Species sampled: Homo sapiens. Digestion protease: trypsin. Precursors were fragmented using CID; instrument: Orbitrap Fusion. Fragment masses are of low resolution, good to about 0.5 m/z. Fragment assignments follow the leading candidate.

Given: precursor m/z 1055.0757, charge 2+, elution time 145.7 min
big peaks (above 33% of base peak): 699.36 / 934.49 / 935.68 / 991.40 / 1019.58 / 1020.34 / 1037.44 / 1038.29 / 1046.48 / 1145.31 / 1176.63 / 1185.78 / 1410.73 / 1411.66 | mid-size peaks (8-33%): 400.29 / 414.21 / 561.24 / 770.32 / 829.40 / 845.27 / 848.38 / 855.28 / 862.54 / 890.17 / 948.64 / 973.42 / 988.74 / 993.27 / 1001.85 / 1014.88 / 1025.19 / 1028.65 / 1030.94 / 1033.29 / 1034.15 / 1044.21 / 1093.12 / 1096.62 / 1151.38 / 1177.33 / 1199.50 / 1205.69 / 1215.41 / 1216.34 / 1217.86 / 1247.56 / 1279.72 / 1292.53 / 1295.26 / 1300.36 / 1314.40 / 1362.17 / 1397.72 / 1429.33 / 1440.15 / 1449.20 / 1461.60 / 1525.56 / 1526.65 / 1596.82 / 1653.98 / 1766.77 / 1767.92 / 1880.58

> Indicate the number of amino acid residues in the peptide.
It has 19 residues.

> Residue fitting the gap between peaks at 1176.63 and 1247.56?
Taking the difference yields 70.93, in agreement with alanine (A), residue mass 71.04.

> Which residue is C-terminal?
Arginine (R).

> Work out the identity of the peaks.
y10: 934.49
y12 +LE: 1176.63
y13 +A: 1247.56
y14 +Y: 1410.73
y16 +AD: 1596.82
y18 +GL: 1766.77
b2 +[+229.1629]-IG: 400.29
b5 +LAD: 699.36
b6 +Y: 862.54
y9-H2O: 829.40
b8-H2O: 1028.65
y18 M+1: 1767.92

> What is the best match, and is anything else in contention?
[+229.1629]-IGLADYALESGGASVISTR
Certainty: confident, 99%
Could also be: none close

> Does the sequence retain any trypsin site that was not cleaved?
None were missed.

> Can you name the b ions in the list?
b2, b5 and b6.

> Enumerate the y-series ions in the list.
y10, y12, y13, y14, y16 and y18.